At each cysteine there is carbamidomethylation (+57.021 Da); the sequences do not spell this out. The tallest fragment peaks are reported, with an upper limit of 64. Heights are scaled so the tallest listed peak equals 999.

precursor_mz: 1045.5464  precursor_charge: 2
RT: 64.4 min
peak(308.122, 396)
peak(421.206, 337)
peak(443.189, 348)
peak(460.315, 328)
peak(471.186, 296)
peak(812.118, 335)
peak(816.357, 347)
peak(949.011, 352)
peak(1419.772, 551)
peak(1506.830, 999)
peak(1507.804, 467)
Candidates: {"YSGYLSSQQALADFVSLIK": "good, 90%"}
Modifications: none | Theoretical neutral mass: 2089.0732 Da | Bonds covered: 5 of 18 | Measured neutral mass: 2089.078 Da | Order taken from the database: Y1-G3, S7-V15, S16-K19
Assigned peaks:
* 460.315 = y4
* 1419.772 = y13
* 1506.830 = y14
* 308.122 = b3
* 471.186 = b4
* 443.189 = a4
* 421.206 = int. SGYL

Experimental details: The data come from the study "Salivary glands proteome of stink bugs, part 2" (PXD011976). In terms of species, the sample is from Nezara viridula. The sample: material: salivary glands; sex and stage: mature female; extract: soluble protein extract, trypsin digest. The digestion used trypsin. Instrument: Q Exactive Plus.